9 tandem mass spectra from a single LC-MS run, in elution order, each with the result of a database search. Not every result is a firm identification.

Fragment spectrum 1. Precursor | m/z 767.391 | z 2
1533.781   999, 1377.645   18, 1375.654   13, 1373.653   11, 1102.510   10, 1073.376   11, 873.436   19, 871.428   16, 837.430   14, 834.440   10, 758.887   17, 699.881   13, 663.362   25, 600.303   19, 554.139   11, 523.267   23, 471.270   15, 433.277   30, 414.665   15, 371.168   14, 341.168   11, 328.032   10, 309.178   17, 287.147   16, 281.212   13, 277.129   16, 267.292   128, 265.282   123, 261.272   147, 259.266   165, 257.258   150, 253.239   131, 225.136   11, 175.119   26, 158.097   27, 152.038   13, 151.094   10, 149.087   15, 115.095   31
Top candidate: [+304.2071]-QTESSPEAPQR
Confidence: 85%
Not ruled out: none found
Cleavages seen: 6 of 10; Measured neutral mass: 1532.767 Da
Identified fragments: 1533.781: precursor; 433.277: b1; 175.119: y1; 663.362: b3; 600.303: y5; 758.887: precursor-NH3++; 871.428: y8; 471.270: y4; 837.430: b5

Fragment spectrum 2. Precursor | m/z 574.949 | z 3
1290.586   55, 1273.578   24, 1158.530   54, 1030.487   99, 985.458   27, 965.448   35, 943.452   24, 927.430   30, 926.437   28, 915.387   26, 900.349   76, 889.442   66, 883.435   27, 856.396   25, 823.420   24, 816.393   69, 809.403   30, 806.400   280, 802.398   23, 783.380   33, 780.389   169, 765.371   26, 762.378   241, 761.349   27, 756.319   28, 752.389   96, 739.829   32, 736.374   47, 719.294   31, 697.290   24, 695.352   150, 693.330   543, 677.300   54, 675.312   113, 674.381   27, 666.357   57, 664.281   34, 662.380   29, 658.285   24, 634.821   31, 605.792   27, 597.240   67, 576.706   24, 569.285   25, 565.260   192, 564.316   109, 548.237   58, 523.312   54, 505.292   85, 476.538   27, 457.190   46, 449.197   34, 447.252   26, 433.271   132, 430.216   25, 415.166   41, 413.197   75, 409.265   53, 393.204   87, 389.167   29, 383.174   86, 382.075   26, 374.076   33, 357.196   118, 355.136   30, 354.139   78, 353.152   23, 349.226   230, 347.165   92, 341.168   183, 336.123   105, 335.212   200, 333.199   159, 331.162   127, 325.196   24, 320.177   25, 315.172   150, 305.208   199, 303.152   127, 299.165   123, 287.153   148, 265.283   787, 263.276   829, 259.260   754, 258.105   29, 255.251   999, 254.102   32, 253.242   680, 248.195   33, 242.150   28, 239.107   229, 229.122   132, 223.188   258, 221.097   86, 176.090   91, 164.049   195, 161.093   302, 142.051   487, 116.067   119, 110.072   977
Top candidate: [+304.2071]-QMESHIQSTSDR
Confidence: 99%
Not ruled out: none found
Cleavages seen: 7 of 11; Measured neutral mass: 1721.825 Da
Identified fragments: 110.072: H immonium; 693.330: y6; 806.400: y7; 762.378: b4-H2O; 565.260: y5; 780.389: b4; 433.271: b1; 675.312: y6-H2O; 564.316: b2; 1030.487: y9; 347.165: y6++; 354.139: internal ESH; 548.237: y5-NH3; 1290.586: y11; 926.437: y8-NH3; 569.285: precursor-NH3+++; 943.452: y8

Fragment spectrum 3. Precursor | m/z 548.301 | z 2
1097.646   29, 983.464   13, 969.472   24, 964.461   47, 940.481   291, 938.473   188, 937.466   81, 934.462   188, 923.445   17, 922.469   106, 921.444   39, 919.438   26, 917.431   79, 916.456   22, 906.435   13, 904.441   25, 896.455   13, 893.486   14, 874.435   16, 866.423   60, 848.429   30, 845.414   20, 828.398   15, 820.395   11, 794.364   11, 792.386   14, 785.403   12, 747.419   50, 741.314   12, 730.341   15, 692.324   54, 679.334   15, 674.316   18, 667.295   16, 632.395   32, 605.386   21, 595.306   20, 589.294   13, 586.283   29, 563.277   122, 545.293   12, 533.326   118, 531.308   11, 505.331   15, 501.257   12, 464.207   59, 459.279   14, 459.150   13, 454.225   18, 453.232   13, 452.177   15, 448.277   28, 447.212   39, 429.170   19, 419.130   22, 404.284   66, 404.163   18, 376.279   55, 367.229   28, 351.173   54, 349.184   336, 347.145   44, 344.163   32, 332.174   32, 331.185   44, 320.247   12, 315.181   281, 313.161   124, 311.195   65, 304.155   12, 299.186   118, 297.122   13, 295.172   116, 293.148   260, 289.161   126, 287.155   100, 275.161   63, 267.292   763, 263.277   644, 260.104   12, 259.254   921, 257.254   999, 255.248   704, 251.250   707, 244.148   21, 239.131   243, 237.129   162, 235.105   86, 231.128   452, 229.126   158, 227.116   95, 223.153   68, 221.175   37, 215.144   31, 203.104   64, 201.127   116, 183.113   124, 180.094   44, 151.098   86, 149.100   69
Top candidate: no confident match
Measured neutral mass: 1094.587 Da

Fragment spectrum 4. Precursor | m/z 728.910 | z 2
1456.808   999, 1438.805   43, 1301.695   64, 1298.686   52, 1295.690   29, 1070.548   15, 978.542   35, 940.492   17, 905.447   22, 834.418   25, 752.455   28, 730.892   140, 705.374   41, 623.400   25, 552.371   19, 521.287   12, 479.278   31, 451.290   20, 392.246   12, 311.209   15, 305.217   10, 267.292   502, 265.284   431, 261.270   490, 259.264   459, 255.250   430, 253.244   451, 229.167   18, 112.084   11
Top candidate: [+304.2071]-SSPEEATK[+304.2071]
Confidence: 80%
Not ruled out: none found
Measured neutral mass: 1455.805 Da
Identified fragments: 1456.808: precursor; 705.374: b4; 978.542: y6; 479.278: b2; 752.455: y4; 834.418: b5; 623.400: y3; 905.447: b6; 451.290: a2; 552.371: y2; 392.246: b1; 305.217: cleaved tag

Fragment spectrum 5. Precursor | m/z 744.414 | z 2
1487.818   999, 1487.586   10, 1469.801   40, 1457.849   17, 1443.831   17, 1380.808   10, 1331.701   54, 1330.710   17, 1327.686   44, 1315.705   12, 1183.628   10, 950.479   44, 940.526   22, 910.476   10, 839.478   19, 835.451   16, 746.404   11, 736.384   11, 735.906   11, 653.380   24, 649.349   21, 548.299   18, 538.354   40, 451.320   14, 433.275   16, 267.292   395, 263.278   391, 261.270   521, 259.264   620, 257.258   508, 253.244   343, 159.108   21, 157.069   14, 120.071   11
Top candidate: [+304.2071]-NETSVDSK[+304.2071]
Confidence: 90%
Not ruled out: none found
Cleavages seen: 6 of 7; Measured neutral mass: 1486.813 Da
Identified fragments: 1487.818: precursor; 950.479: b6; 538.354: y2; 653.380: y3; 940.526: y6; 649.349: b3; 839.478: y5; 548.299: b2; 835.451: b5; 451.320: y1; 736.384: b4; 735.906: precursor-NH3++

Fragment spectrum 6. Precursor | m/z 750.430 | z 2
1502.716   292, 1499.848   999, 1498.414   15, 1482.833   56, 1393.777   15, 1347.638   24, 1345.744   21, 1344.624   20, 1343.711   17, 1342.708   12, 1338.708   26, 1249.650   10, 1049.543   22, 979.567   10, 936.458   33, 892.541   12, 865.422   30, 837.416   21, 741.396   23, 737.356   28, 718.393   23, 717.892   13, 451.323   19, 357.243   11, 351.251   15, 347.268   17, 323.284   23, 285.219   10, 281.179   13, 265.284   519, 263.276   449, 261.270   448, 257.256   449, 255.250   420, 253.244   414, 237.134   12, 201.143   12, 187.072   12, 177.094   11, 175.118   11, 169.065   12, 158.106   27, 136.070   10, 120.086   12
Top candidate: [+304.2071]-SESEQALK[+304.2071]
Confidence: 85%
Not ruled out: none found
Cleavages seen: 6 of 7; Measured neutral mass: 1498.845 Da
Identified fragments: 1499.848: precursor; 936.458: b6; 865.422: b5; 737.356: b4; 1049.543: b7; 451.323: y1; 892.541: y5; 979.567: y6

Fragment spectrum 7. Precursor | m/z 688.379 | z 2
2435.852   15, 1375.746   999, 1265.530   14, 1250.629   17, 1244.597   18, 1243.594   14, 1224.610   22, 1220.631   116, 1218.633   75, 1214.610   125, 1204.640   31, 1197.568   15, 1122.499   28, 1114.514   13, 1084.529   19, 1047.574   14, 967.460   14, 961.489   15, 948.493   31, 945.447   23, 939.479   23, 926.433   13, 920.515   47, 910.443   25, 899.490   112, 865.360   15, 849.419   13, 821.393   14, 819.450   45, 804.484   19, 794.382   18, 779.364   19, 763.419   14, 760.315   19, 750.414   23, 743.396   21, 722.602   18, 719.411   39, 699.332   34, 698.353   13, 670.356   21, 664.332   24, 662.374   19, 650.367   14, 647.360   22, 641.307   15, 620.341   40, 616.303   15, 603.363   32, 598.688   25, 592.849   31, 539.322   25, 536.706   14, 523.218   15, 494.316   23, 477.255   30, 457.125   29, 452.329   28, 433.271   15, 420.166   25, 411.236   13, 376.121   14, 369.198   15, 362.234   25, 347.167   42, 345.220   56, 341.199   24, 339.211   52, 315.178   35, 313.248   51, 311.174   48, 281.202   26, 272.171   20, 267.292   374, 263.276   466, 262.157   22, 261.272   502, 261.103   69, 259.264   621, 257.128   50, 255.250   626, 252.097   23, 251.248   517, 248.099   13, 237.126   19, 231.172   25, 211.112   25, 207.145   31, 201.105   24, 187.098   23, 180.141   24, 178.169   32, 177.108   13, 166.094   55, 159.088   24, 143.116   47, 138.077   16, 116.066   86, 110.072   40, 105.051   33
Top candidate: [+304.2071]-GDLASAEVGPR
Confidence: 55%
Not ruled out: none found
Measured neutral mass: 1374.743 Da
Identified fragments: 1375.746: precursor; 899.490: y9; 819.450: b6; 948.493: b7; 362.234: b1; 272.171: y2; 411.236: y4-NH3

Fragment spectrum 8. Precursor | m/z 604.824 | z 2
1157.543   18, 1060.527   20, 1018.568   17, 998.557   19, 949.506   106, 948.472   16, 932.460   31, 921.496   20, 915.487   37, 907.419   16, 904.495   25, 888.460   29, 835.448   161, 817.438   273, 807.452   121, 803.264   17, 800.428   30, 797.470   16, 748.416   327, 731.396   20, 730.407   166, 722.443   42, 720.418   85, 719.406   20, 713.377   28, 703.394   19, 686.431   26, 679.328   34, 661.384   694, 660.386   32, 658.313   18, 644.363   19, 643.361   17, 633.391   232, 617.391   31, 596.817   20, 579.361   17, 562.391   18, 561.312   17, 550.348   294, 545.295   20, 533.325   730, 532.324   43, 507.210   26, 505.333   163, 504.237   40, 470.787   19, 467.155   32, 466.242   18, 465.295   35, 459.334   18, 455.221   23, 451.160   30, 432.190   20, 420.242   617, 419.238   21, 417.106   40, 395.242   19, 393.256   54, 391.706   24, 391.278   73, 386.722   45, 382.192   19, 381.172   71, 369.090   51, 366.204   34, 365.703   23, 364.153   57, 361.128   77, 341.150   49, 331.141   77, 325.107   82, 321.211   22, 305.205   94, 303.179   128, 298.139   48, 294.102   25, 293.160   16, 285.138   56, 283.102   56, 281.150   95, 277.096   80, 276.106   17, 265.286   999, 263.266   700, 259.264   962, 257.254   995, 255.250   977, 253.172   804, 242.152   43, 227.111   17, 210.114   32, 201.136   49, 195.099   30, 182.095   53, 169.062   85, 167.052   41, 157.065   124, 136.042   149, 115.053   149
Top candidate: [+304.2071]-DLQSSNQL
Confidence: 98%
Not ruled out: none found
Cleavages seen: 5 of 7; Measured neutral mass: 1207.633 Da
Identified fragments: 533.325: b2; 661.384: b3; 420.242: b1; 748.416: b4; 817.438: b5-H2O; 633.391: a3; 730.407: b4-H2O; 505.333: a2; 835.448: b5; 807.452: a5; 720.418: a4; 242.152: y2-H2O; 932.460: b6-NH3; 1060.527: b7-NH3; 731.396: b4-NH3; 644.363: b3-NH3; 658.313: y6-H2O

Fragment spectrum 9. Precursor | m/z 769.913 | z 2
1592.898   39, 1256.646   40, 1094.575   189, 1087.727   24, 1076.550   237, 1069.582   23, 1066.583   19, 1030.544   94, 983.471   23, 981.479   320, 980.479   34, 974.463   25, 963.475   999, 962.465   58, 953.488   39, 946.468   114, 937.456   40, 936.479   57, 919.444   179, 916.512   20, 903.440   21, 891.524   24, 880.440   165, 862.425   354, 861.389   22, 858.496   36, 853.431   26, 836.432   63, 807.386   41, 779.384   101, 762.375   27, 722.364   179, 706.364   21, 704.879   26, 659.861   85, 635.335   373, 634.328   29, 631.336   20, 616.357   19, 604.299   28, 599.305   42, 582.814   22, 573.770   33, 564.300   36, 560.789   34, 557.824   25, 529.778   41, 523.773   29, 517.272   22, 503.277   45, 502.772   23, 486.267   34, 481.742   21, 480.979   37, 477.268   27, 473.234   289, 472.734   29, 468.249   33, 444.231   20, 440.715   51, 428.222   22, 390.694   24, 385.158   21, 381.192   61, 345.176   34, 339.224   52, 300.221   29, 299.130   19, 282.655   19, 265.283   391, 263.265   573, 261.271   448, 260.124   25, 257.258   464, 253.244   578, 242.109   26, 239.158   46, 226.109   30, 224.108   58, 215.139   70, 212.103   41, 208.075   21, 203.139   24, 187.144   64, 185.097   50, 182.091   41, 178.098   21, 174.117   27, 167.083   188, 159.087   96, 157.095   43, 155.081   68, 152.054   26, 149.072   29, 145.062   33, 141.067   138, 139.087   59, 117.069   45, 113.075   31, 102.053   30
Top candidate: [+304.2071]-DGSASGTTLLEAL
Confidence: 99%
Not ruled out: none found
Cleavages seen: 9 of 12; Measured neutral mass: 1537.811 Da
Identified fragments: 963.475: b8-H2O; 635.335: b4; 862.425: b7-H2O; 981.479: b8; 1076.550: b9-H2O; 1094.575: b9; 722.364: b5; 880.440: b7; 779.384: b6; 953.488: a8; 564.300: b3; 477.268: b2; 260.124: internal GTT; 203.139: y2

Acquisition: The sample is from Cricetulus griseus. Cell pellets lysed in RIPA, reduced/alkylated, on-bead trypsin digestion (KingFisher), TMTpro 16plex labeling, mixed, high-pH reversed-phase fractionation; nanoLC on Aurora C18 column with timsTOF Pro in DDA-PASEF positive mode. Conditions of this sample: run type: fraction series; strain: CHO-K1 GS; material: cells; extract: tryptic peptides, high pH reversed-phase fraction; fraction: fraction 1. The proteins underwent trypsin digestion. Mass spectrometer: timsTOF Pro.